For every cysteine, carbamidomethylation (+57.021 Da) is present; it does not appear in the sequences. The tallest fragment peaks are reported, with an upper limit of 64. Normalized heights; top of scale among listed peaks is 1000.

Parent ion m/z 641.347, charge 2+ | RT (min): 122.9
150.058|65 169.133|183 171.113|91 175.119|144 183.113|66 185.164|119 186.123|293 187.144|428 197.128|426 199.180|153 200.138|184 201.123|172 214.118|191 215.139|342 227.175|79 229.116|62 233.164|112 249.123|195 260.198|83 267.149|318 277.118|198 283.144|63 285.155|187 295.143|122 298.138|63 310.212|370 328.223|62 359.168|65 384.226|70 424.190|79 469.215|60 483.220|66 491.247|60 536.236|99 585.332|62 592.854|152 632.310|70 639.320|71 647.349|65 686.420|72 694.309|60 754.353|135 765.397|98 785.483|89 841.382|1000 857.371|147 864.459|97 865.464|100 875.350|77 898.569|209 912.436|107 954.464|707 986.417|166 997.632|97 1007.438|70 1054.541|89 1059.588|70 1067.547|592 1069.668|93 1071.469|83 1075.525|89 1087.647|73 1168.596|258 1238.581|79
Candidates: {"ITLISDRPYFG": "99%"}
Chemical formula: C60H92N14O17 | Monoisotopic mass: 1280.6765 Da | Share of listed intensity explained: 49% | Bonds covered: 8 of 10 | Protein: Sulfide-quinone reductase (sqr, O67931) | Residues: 30-40 | Organism: Aquifex aeolicus | Measured neutral mass: 1280.679 Da | Peptide ends: one end was not made by the enzyme | Stretches of unproven order: P8-Y9, F10-G11
Fragment ions: [(841.382, "y7"), (954.464, "y8"), (1067.547, "y9"), (187.144, "a2"), (197.128, "b2-H2O"), (310.212, "b3-H2O"), (215.139, "b2"), (1168.596, "y10"), (201.123, "internal IS"), (199.180, "internal LI-CO"), (754.353, "y6"), (227.175, "internal LI"), (639.320, "y5"), (1059.588, "b9"), (183.113, "internal IS-H2O"), (483.220, "y4"), (359.168, "internal SDR"), (328.223, "b3"), (469.215, "y8-NH3^2")]

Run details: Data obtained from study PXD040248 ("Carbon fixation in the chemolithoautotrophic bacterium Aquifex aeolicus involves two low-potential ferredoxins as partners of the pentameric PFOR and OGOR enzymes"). The sample comes from Aquifex aeolicus. Sample details: strain: VF5; material: cells; medium: SME mineral medium with thiosulfate under H2/CO2; time: late exponential phase; extract: total protein extract (5% SDS), S-Trap digestion. Proteolytic enzyme: trypsin. MS/MS on Q Exactive, fragmentation by HCD.